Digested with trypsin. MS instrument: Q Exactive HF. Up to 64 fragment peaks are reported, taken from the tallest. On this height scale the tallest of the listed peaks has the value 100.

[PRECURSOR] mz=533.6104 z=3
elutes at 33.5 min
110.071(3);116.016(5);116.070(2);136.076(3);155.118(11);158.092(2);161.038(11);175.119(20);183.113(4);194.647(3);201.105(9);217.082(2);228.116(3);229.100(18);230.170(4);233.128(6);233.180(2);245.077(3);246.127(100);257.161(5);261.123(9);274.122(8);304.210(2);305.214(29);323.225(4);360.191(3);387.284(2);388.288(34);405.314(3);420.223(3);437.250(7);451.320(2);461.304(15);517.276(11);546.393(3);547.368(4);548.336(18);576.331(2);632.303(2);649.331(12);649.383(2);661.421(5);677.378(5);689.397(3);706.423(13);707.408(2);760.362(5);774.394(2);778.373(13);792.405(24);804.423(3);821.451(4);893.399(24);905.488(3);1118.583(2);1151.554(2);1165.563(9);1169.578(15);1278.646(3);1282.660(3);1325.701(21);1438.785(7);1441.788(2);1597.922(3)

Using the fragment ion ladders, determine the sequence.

The precursor appears at m/z 533.6104 with charge 3+; its neutral mass is 1597.809 Da.

y ions, from the C-terminus, starting at water plus a proton (19.018):
y1 175.119: +156.101 = R
y3 437.250: +262.131 = a gap (could be V + Y, in either order)
y5 649.331: +212.081 = a gap (could be D + P, in either order)
y6 778.373: +129.042 = E
y7 893.399: +115.026 = D
y8 1325.701: +432.302 = K(+304.21)
y9 1438.785: +113.084 = L/I
Going from the last y ion to the whole peptide (MH+): 160.03 = C(+57.02)

b ions, from the N-terminus, starting at a proton (1.007):
b2 274.122: +273.115 = a gap (could be C(+57.02) + L/I, or S + W, in either order)
b3 706.423: +432.301 = K(+304.21)
b4 821.451: +115.028 = D

Result: C[Carbamidomethyl]LK[TMTpro]DE[212.081 Da][262.131 Da]R, incomplete where a mass is shown. Leu and Ile weigh the same, so both are written L.

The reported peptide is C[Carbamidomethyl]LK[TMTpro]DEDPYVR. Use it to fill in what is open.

212.081 Da is DP, whose residues add up to 212.080.
262.131 Da is YV, whose residues add up to 262.132.
Whole peptide: calculated 1597.809 Da, measured 1597.809.

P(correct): 0.99
Assignments:
136.08,Y immonium
158.09,y1-NH3
175.12,y1
217.08,int. DE-CO
233.13,int. PY-CO
245.08,int. DE
246.13,a2
257.16,y2-NH3
261.12,int. PY
274.12,b2
305.21,whole tag
360.19,int. PYV
420.22,y3-NH3
437.25,y3
517.28,y4-NH3
546.39,int. LK[TMTpro]
548.34,int. K[TMTpro]D
632.30,y5-NH3
649.33,y5
661.42,int. LK[TMTpro]D
677.38,int. K[TMTpro]DE
689.40,b3-NH3
706.42,b3
760.36,y6-H2O
778.37,y6
792.41,int. K[TMTpro]DED
804.42,b4-NH3
821.45,b4
893.40,y7
1325.70,y8
1438.79,y9